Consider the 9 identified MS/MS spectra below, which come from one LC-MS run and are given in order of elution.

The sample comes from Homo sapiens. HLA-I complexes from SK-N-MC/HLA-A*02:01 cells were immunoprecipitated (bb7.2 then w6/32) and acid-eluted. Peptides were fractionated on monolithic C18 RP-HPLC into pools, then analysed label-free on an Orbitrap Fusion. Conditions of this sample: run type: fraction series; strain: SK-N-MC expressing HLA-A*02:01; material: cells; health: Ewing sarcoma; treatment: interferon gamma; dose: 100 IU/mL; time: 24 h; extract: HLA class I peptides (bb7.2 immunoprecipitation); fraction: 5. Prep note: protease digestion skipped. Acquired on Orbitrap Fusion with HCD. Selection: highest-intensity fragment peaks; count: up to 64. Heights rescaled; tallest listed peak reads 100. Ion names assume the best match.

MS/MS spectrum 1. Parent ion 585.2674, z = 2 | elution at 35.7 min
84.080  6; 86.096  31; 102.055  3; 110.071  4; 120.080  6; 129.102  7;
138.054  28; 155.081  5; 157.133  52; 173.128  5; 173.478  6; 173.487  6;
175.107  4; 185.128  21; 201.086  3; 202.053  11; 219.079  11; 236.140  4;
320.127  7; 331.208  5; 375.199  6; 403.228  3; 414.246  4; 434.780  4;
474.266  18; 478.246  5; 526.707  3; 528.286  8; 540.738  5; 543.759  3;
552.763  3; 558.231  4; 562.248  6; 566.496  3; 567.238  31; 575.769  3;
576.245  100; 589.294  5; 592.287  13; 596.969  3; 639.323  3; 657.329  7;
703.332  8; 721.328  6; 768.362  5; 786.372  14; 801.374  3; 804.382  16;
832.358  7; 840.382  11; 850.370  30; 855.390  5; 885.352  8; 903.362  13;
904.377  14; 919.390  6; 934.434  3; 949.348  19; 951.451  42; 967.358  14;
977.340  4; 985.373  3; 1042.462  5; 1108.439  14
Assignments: 102.055 -> E immonium; 120.080 -> F immonium; 155.081 -> b2-CH4SO; 201.086 -> y2-H2O; 219.079 -> b2; 375.199 -> y3; 474.266 -> y4; 540.738 -> b9 2+; 589.294 -> y5; 703.332 -> y6; 786.372 -> y7-H2O; 804.382 -> y7; 934.434 -> y8-NH3
Plausible peptides:
1) AM(+15.99)FTNDVREA (confidence 0.99)

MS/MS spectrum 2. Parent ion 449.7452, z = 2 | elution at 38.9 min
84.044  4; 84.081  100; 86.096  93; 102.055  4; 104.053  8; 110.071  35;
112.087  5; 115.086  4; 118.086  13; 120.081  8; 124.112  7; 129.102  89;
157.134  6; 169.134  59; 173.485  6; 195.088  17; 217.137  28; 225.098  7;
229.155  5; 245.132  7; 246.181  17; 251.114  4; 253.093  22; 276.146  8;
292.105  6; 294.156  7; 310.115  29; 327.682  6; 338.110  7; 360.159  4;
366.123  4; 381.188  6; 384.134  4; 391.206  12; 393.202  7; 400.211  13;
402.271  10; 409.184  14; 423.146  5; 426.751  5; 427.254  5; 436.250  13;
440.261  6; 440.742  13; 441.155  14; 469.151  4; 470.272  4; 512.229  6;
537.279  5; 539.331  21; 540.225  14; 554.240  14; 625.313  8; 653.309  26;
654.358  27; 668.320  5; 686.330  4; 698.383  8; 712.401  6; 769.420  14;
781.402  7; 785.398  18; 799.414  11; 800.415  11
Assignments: 84.081 -> K-NH3 immonium; 86.096 -> L/I immonium; 104.053 -> M immonium; 110.071 -> H immonium; 118.086 -> y1; 217.137 -> a2; 229.155 -> y2-NH3; 245.132 -> b2; 246.181 -> y2; 294.156 -> internal HGV; 310.115 -> internal DHG; 327.682 -> y6 2+; 360.159 -> b3; 384.134 -> internal MDH; 391.206 -> b7 2+; 393.202 -> y7 2+; 402.271 -> y4; 409.184 -> internal DHGV; 440.742 -> p-H2O 2+; 441.155 -> internal MDHG; 539.331 -> y5; 554.240 -> b5; 625.313 -> a6; 653.309 -> b6; 654.358 -> y6; 781.402 -> b7; 785.398 -> y7
Plausible peptides:
1) LMDHGVKV (confidence 0.99)

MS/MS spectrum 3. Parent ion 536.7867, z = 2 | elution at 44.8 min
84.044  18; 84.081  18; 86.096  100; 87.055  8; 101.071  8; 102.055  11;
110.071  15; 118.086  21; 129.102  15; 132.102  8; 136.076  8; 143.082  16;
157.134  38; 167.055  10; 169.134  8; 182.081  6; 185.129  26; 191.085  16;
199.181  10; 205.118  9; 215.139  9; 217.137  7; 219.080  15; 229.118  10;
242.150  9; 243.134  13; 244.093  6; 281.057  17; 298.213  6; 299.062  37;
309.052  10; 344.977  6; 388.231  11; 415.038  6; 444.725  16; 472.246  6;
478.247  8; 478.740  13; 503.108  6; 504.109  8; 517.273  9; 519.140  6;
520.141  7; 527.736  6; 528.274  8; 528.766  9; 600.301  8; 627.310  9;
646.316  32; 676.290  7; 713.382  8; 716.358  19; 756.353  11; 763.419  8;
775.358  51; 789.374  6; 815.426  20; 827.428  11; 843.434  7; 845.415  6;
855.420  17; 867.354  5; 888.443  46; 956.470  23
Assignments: 84.044 -> E-H2O immonium; 86.096 -> L/I immonium; 87.055 -> N immonium; 102.055 -> E immonium; 118.086 -> y1; 157.134 -> a2; 185.129 -> b2; 298.213 -> b3; 388.231 -> y3; 444.725 -> y7 2+; 478.247 -> b8 2+; 517.273 -> y4; 528.274 -> p-NH3 2+; 646.316 -> y5; 775.358 -> y6; 888.443 -> y7
Plausible peptides:
1) ALLEEENRV (confidence 0.99)
Another precursor seems to contribute: KLDQDLNEV (2+, m/z 537.28): 600.301 -> b5; 713.382 -> b6; 827.428 -> b7; 956.470 -> b8

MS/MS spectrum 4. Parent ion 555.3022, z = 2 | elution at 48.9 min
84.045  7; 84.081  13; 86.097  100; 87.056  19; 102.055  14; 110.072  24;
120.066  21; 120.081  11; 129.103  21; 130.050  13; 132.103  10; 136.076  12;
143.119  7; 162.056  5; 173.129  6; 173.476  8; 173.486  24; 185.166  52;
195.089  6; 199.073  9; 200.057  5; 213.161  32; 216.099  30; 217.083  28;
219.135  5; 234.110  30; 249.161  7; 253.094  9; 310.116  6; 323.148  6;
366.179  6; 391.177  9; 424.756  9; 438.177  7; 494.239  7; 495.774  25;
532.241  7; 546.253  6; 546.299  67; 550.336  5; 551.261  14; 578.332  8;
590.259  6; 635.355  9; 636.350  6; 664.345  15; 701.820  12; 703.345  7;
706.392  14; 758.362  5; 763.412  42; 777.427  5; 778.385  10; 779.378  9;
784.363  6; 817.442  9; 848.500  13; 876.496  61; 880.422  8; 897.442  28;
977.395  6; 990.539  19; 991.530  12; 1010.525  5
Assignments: 86.097 -> L/I immonium; 87.056 -> N immonium; 102.055 -> y1-H2O; 110.072 -> H immonium; 120.066 -> y1; 185.166 -> a2; 195.089 -> internal HG; 213.161 -> b2; 216.099 -> y2-H2O; 217.083 -> y2-NH3; 234.110 -> y2; 253.094 -> internal DH; 310.116 -> internal DHG; 323.148 -> internal HGAG; 366.179 -> internal LDH; 495.774 -> b10 2+; 546.299 -> p-H2O 2+; 550.336 -> a5; 578.332 -> b5; 635.355 -> b6; 706.392 -> b7; 763.412 -> b8; 784.363 -> y8; 848.500 -> a9; 876.496 -> b9; 880.422 -> y9-NH3; 897.442 -> y9; 990.539 -> b10; 1010.525 -> y10
Plausible peptides:
1) VLLDHGAGINT (confidence 0.99)

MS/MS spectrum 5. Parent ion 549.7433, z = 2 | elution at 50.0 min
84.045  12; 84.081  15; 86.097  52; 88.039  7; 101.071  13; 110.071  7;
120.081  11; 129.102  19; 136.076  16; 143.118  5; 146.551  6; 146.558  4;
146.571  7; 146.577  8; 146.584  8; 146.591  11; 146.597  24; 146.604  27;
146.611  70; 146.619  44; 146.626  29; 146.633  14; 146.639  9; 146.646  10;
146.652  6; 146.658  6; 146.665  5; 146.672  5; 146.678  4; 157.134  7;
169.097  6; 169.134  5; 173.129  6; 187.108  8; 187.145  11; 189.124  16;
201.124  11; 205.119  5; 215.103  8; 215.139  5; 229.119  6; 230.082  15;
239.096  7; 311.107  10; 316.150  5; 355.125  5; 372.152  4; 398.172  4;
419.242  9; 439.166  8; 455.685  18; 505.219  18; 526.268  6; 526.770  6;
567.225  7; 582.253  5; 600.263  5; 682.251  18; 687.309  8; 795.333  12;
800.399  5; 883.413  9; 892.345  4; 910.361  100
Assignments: 84.045 -> Q-NH3 immonium; 86.097 -> L/I immonium; 88.039 -> D immonium; 101.071 -> Q immonium; 136.076 -> Y immonium; 189.124 -> y2; 311.107 -> b2; 372.152 -> internal QQD; 439.166 -> b3; 567.225 -> b4; 682.251 -> b5; 795.333 -> b6; 892.345 -> b7-H2O; 910.361 -> b7
Plausible peptides:
1) YM(+15.99)QQDLDVA (confidence 0.99)

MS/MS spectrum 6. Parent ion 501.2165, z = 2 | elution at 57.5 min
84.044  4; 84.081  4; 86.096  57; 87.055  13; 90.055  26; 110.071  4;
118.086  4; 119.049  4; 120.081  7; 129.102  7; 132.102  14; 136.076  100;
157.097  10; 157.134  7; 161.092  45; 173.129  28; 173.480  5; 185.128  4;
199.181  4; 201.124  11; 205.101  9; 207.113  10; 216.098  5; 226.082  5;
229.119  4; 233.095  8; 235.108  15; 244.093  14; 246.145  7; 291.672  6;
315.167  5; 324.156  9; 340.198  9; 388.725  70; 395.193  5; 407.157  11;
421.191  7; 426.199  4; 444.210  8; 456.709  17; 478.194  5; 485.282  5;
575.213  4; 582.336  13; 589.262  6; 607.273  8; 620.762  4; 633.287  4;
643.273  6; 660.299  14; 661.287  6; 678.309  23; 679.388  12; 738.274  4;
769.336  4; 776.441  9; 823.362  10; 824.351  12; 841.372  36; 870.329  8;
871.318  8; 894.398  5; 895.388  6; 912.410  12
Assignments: 86.096 -> L/I immonium; 87.055 -> N immonium; 132.102 -> y1; 136.076 -> Y immonium; 205.101 -> a2; 229.119 -> y2-NH3; 233.095 -> b2; 246.145 -> y2; 575.213 -> b6-H2O; 738.274 -> b7-H2O; 769.336 -> y7; 870.329 -> b8
Plausible peptides:
1) TMADSSYNL (confidence 0.90)
Another precursor seems to contribute: SLNEYAYAA (2+, m/z 501.23): 90.055 -> y1; 161.092 -> y2; 201.124 -> b2; 315.167 -> b3; 324.156 -> y3; 395.193 -> y4; 444.210 -> b4; 607.273 -> b5; 678.309 -> b6; 841.372 -> b7; 912.410 -> b8

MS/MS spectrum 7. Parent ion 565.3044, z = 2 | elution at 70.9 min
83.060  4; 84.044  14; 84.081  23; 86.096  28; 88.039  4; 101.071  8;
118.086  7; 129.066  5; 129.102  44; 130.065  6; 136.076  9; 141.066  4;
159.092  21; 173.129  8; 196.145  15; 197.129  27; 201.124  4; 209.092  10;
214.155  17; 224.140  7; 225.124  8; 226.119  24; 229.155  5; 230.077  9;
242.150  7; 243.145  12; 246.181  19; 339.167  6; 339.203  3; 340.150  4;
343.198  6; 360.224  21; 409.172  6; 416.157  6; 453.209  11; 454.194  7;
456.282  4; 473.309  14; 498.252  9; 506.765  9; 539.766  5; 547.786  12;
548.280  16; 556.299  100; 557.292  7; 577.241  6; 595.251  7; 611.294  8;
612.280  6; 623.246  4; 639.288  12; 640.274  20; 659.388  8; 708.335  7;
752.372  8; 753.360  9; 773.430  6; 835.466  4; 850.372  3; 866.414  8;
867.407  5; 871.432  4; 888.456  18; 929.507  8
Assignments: 84.044 -> Q-NH3 immonium; 84.081 -> K-NH3 immonium; 86.096 -> L/I immonium; 88.039 -> D immonium; 101.071 -> a1; 118.086 -> y1; 159.092 -> W immonium; 214.155 -> a2; 224.140 -> b2-H2O; 225.124 -> b2-NH3; 229.155 -> y2-NH3; 230.077 -> internal DN; 242.150 -> b2; 243.145 -> internal NK; 246.181 -> y2; 339.167 -> b3-H2O; 340.150 -> b3-NH3; 343.198 -> y3-NH3; 360.224 -> y3; 416.157 -> internal DNW; 453.209 -> b4-H2O; 454.194 -> b4-NH3; 456.282 -> y4-NH3; 473.309 -> y4; 498.252 -> b8-NH3 2+; 506.765 -> b8 2+; 556.299 -> p-H2O 2+; 639.288 -> b5-H2O; 640.274 -> b5-NH3; 659.388 -> y5; 752.372 -> b6-H2O; 753.360 -> b6-NH3; 773.430 -> y6; 866.414 -> b7-H2O; 867.407 -> b7-NH3; 871.432 -> y7-NH3; 888.456 -> y7
Plausible peptides:
1) QLDNWLNKV (confidence 0.99)

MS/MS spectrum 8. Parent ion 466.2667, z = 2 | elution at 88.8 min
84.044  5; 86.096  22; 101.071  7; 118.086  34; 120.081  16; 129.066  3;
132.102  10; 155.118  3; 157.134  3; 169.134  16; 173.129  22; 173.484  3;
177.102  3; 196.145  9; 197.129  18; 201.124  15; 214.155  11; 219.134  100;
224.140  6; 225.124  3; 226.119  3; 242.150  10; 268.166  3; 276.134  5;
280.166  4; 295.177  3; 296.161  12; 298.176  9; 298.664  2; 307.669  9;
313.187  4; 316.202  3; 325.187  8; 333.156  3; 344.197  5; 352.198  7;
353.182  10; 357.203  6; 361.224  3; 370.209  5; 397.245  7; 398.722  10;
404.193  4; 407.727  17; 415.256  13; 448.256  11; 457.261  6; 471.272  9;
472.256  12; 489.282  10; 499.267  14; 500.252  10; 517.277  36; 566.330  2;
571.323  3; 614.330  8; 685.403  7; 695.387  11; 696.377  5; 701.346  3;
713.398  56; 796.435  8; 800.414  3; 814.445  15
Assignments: 84.044 -> Q-NH3 immonium; 86.096 -> L/I immonium; 101.071 -> a1; 118.086 -> y1; 120.081 -> F immonium; 129.066 -> internal AG; 169.134 -> internal PV-CO; 197.129 -> internal PV; 201.124 -> y2-H2O; 214.155 -> a2; 219.134 -> y2; 224.140 -> b2-H2O; 225.124 -> b2-NH3; 242.150 -> b2; 276.134 -> internal AGF; 280.166 -> internal PVT-H2O; 295.177 -> b3-H2O; 296.161 -> b3-NH3; 298.176 -> internal PVT; 313.187 -> b3; 344.197 -> internal FPV; 352.198 -> b4-H2O; 353.182 -> b4-NH3; 370.209 -> b4; 397.245 -> y4-H2O; 415.256 -> y4; 457.261 -> p-H2O 2+; 489.282 -> a5; 499.267 -> b5-H2O; 500.252 -> b5-NH3; 517.277 -> b5; 614.330 -> b6; 685.403 -> a7; 695.387 -> b7-H2O; 696.377 -> b7-NH3; 713.398 -> b7; 796.435 -> b8-H2O; 814.445 -> b8
Plausible peptides:
1) QLAGFPVTV (confidence 0.99)

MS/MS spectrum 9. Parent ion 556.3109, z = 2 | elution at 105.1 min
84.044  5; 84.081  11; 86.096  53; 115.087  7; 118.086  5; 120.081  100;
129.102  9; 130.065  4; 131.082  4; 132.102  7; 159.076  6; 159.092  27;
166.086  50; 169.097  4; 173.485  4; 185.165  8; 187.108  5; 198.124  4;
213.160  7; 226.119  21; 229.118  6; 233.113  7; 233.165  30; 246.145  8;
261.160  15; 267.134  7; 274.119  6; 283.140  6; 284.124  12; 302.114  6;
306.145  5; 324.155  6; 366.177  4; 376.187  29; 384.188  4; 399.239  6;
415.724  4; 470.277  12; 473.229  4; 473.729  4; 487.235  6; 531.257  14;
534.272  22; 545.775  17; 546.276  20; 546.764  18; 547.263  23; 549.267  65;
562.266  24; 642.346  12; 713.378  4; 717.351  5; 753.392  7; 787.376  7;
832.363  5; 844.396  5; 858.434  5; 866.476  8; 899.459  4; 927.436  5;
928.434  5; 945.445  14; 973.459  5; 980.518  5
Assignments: 86.096 -> L/I immonium; 132.102 -> y1; 159.092 -> W immonium; 185.165 -> a2; 213.160 -> b2; 229.118 -> y2-NH3; 246.145 -> y2; 284.124 -> internal PAD; 399.239 -> b3; 470.277 -> b4; 642.346 -> y6; 713.378 -> y7; 753.392 -> b7; 866.476 -> b8; 899.459 -> y8; 980.518 -> b9
Plausible peptides:
1) VLWAPADINL (confidence 0.99)
Another precursor seems to contribute: FLDWPQGTF (2+, m/z 555.77): 166.086 -> y1; 261.160 -> b2; 267.134 -> y2; 324.155 -> y3; 376.187 -> b3; 549.267 -> y5; 562.266 -> b4; 787.376 -> b6; 844.396 -> b7; 945.445 -> b8